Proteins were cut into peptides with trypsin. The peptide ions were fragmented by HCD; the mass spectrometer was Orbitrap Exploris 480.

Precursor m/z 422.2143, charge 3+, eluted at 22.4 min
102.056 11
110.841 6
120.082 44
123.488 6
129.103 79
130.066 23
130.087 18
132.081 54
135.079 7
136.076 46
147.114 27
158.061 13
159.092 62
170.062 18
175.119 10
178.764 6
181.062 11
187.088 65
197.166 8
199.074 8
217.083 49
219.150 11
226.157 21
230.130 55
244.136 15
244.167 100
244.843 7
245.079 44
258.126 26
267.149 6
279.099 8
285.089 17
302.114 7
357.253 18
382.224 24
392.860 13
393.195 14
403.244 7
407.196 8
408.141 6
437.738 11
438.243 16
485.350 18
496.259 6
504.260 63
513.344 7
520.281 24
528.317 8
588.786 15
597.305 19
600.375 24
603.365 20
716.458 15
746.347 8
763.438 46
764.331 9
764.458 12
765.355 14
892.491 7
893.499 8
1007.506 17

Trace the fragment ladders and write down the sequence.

The precursor at m/z 422.2143, charge 3+, has a neutral mass of 1263.621 Da.

The y ions, taken from the C-terminus, build up from water plus a proton (19.018):
y1 147.114: +128.096 = K
y2 244.167: +97.053 = P
y3 357.253: +113.086 = L/I
y4 485.350: +128.097 = K
y5 600.375: +115.025 = D
y6 763.438: +163.063 = Y
y7 892.491: +129.053 = E
y8 1007.506: +115.015 = D
Gap between the last y ion and the whole peptide (MH+): 257.12 = tentatively A + W, or E + K, order unknown

The steps fix <gap 257.12>DEYDKLPK, where a mass stands for residues that they leave open. L is written for L/I.

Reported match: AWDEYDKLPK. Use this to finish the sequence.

Gap 257.12 -> AW (257.116)
Whole peptide: calculated 1263.614 Da, measured 1263.621.

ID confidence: 99%
Ion assignments: {"y1 +K": 147.114, "y2 +P": 244.167, "y3 +L": 357.253, "y4 +K": 485.350, "y5 +D": 600.375, "y6 +Y": 763.438, "y6++": 382.224, "y7 +E": 892.491, "y8 +D": 1007.506, "y8++": 504.260, "y9++ +W": 597.305, "b2 +AW": 258.126, "y1-H2O": 129.103, "y1-NH3": 130.087, "y2-H2O": 226.157, "y7-H2O++": 437.738, "y9-NH3++": 588.786, "a2": 230.130, "internal DE-CO": 217.083, "internal DE": 245.079, "internal YD": 279.099, "internal WD": 302.114, "internal YDK": 407.196, "internal DEY": 408.141, "internal YDKL": 520.281, "imm E": 102.056, "imm Y": 136.076, "imm W": 159.092, "y7 M+1": 893.499}